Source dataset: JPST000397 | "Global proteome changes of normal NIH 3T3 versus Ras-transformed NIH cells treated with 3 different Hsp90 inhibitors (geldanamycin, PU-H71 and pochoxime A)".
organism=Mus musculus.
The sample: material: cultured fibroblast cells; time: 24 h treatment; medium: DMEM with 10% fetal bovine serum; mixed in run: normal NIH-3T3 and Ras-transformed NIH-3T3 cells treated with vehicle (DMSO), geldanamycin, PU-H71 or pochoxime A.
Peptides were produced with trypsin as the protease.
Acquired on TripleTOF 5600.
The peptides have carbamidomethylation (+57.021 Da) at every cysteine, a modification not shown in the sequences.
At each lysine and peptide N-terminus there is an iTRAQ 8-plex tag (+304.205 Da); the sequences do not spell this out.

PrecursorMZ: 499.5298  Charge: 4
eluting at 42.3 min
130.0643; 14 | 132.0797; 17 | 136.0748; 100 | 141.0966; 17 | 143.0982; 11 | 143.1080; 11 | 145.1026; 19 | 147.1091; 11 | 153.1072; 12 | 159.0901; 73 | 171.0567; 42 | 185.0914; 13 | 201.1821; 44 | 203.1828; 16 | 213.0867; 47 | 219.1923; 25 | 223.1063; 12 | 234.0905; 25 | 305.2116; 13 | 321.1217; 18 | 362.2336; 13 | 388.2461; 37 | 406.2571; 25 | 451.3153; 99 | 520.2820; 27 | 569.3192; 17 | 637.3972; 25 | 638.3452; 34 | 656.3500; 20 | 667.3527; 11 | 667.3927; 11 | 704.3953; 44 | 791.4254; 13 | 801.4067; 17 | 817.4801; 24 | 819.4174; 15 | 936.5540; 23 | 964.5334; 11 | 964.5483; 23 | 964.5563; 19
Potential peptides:
#1 TYSYLTPDLWK (prob. 0.99)
Modified residues: only the fixed ones
Elemental formula: C81[13C]14H143N19[15N]2O25
Intensity explained: 47%
Backbone bonds with an ion: 6 of 10
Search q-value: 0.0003
Taxon: Mus musculus
Stretches of unproven order: L5-L9
Peak assignments:
130.0643; 14 <unassigned> | 132.0797; 17 <unassigned> | 136.0748; 100 <imm. Y> | 141.0966; 17 <unassigned> | 143.0982; 11 <unassigned> | 143.1080; 11 <unassigned> | 145.1026; 19 <unassigned> | 147.1091; 11 <unassigned> | 153.1072; 12 <unassigned> | 159.0901; 73 <imm. W> | 171.0567; 42 <unassigned> | 185.0914; 13 <int PD-CO> | 201.1821; 44 <unassigned> | 203.1828; 16 <unassigned> | 213.0867; 47 <int PD> | 219.1923; 25 <unassigned> | 223.1063; 12 <unassigned> | 234.0905; 25 <unassigned> | 305.2116; 13 <whole tag> | 321.1217; 18 <unassigned> | 362.2336; 13 <unassigned> | 388.2461; 37 <unassigned> | 406.2571; 25 <b1> | 451.3153; 99 <y1> | 520.2820; 27 <unassigned> | 569.3192; 17 <b2> | 637.3972; 25 <y2> | 638.3452; 34 <b3-H2O> | 656.3500; 20 <b3> | 667.3527; 11 <unassigned> | 667.3927; 11 <unassigned> | 704.3953; 44 <unassigned> | 791.4254; 13 <unassigned> | 801.4067; 17 <b4-H2O> | 817.4801; 24 <unassigned> | 819.4174; 15 <b4> | 936.5540; 23 <unassigned> | 964.5334; 11 <unassigned> | 964.5483; 23 <unassigned> | 964.5563; 19 <unassigned>